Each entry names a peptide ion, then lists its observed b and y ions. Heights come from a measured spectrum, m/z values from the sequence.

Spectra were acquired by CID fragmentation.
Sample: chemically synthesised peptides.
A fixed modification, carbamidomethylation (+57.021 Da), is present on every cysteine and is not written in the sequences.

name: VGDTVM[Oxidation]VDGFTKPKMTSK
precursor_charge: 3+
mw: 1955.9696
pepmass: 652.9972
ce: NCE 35
       M/Z  rel. int. Annotation
   234.145       0.01         y2
   272.124       0.04         b3
   297.668       0.01      y5 2+
   335.193       0.01         y3
   346.194       0.01      y6 2+
   373.172       0.06         b4
   410.241       0.02      y7 2+
   466.233       0.01         y4
   472.240       0.08         b5
   562.810       0.07     y10 2+
   594.328       0.03         y5
   633.805       0.10     b12 2+
   682.332       0.02     b13 2+
   691.381       0.02         y6
   718.344       0.04         b7
   743.376       1.00     y13 2+
   746.379       0.02     b14 2+
   819.476       0.03         y7
   843.434       0.22     y15 2+
   862.423       0.02     b16 2+
   890.392       0.01         b9
   900.947       0.33     y16 2+
   905.939       0.03     b17 2+
   920.523       0.12         y8
   929.458       0.38     y17 2+
  1037.461       0.01        b10
  1067.592       0.01         y9
  1124.613       0.01        y10
  1138.509       0.01        b11

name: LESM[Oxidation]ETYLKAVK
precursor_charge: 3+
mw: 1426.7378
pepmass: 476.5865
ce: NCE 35
       M/Z  rel. int. Annotation
   147.113       0.01         y1
   159.113       0.01      y3 2+
   223.160       0.01      y4 2+
   243.134       0.17         b2
   246.181       0.01         y2
   279.702       0.01      y5 2+
   317.218       0.01         y3
   330.166       0.01         b3
   361.234       0.01      y6 2+
   411.758       0.05      y7 2+
   445.313       0.02         y4
   476.279       0.01      y8 2+
   549.797       0.03      y9 2+
   558.397       0.01         y5
   591.789       0.01     b10 2+
   593.313       1.00     y10 2+
   606.244       0.01         b5
   641.323       0.01     b11 2+
   657.834       0.33     y11 2+
   707.292       0.01         b6
   721.461       0.01         y6
   822.508       0.01         y7
   870.355       0.01         b7
   951.551       0.01         y8
   983.439       0.01         b8
  1182.571       0.01        b10

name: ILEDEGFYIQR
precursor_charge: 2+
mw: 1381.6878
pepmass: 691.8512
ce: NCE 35
       M/Z  rel. int. Annotation
   227.175       0.17         b2
   303.178       0.22         y2
   356.218       0.10         b3
   363.700       0.01      y5 2+
   392.211       0.01      y6 2+
   416.262       0.36         y3
   456.732       0.01      y7 2+
   471.245       0.14         b4
   514.246       0.01      y8 2+
   578.767       0.11      y9 2+
   579.325       0.92         y4
   600.288       0.21         b5
   635.309       0.23     y10 2+
   657.309       0.11         b6
   726.393       0.29         y5
   783.415       0.91         y6
   804.377       0.25         b7
   912.457       0.32         y7
   967.441       0.17         b8
  1027.484       0.58         y8
  1080.525       0.18         b9
  1156.527       1.00         y9
  1208.583       0.12        b10
  1269.611       0.04        y10

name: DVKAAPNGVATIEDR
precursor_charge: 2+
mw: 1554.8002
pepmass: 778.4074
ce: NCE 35
       M/Z  rel. int. Annotation
   290.146       0.05         y2
   343.198       0.02         b3
   377.198       0.01      b8 2+
   402.217       0.02      y7 2+
   414.235       0.14         b4
   419.188       0.05         y3
   430.727       0.01      y8 2+
   462.251       0.01     b10 2+
   485.272       0.28         b5
   532.273       0.04         y4
   536.275       0.06     y10 2+
   569.317       0.05     b12 2+
   571.794       0.03     y11 2+
   582.325       0.02         b6
   607.312       0.06     y12 2+
   633.320       0.07         y5
   671.360       0.56     y13 2+
   691.352       0.05     b14 2+
   696.367       0.08         b7
   704.357       0.10         y6
   720.894       0.45     y14 2+
   803.426       0.05         y7
   852.457       0.04         b9
   860.447       0.11         y8
   923.495       0.04        b10
   974.490       0.04         y9
  1024.542       0.04        b11
  1071.543       1.00        y10
  1137.626       0.02        b12
  1142.580       0.39        y11
  1213.617       0.23        y12
  1266.669       0.04        b13
  1341.712       0.01        y13
  1381.696       0.07        b14

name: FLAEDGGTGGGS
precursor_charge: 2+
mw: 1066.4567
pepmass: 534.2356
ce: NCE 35
       M/Z  rel. int. Annotation
   163.071       0.04         y2
   220.093       0.05         y3
   261.160       0.31         b2
   277.114       0.19         y4
   332.197       0.29         b3
   378.162       0.16         y5
   435.183       0.23         y6
   461.239       0.84         b4
   492.205       0.57         y7
   576.266       0.57         b5
   607.232       1.00         y8
   633.288       0.15         b6
   690.309       0.18         b7
   736.274       0.30         y9
   791.357       0.36         b8
   807.312       0.29        y10
   848.378       0.20         b9
   905.400       0.16        b10
   920.396       0.01        y11
   962.421       0.21        b11

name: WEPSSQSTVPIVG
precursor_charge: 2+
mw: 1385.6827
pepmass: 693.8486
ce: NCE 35
       M/Z  rel. int. Annotation
   288.192       0.01         y3
   316.129       0.03         b2
   385.245       0.51         y4
   413.182       0.01         b3
   484.313       0.07         y5
   500.214       0.02         b4
   585.361       0.08         y6
   587.246       0.06         b5
   672.393       0.44         y7
   715.305       0.23         b6
   800.451       0.03         y8
   802.337       0.07         b7
   887.483       0.04         y9
   903.384       0.11         b8
   974.515       0.03        y10
  1002.453       1.00         b9
  1071.568       0.01        y11
  1099.505       0.01        b10
  1200.611       0.01        y12
  1212.589       0.13        b11

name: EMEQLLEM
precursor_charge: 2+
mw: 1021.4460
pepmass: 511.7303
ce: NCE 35
       M/Z  rel. int. Annotation
   150.058       0.07         y1
   261.090       0.30         b2
   279.101       0.30         y2
   390.133       0.02         b3
   392.185       0.14         y3
   505.269       0.09         y4
   518.192       0.01         b4
   631.276       0.20         b5
   633.328       0.03         y5
   744.360       1.00         b6
   762.370       0.07         y6
   873.402       0.61         b7
   893.411       0.01         y7

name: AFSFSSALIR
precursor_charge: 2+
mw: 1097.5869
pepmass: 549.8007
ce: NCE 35
       M/Z  rel. int. Annotation
   175.119       0.06         y1
   219.113       0.20         b2
   288.203       0.16         y2
   306.145       0.12         b3
   323.698       0.01      y6 2+
   397.232       0.01      y7 2+
   401.287       0.12         y3
   440.748       0.10      y8 2+
   453.213       0.06         b4
   472.324       0.13         y4
   514.282       0.05      y9 2+
   559.356       0.23         y5
   627.277       0.05         b6
   646.388       0.47         y6
   698.314       0.05         b7
   793.457       0.32         y7
   811.398       0.10         b8
   880.489       1.00         y8
   924.483       0.13         b9
  1027.557       0.01         y9

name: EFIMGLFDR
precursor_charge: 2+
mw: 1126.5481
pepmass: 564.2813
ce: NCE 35
       M/Z  rel. int. Annotation
   175.119       0.04         y1
   275.653       0.01      y4 2+
   277.118       0.12         b2
   290.146       0.12         y2
   304.164       0.01      y5 2+
   369.684       0.05      y6 2+
   390.202       0.12         b3
   426.226       0.13      y7 2+
   437.214       0.99         y3
   499.760       0.02      y8 2+
   521.243       0.10         b4
   550.298       0.17         y4
   578.264       0.02         b5
   607.320       1.00         y5
   691.348       0.07         b6
   738.360       0.64         y6
   838.417       0.02         b7
   851.444       0.21         y7
   953.444       0.01         b8
   998.513       0.01         y8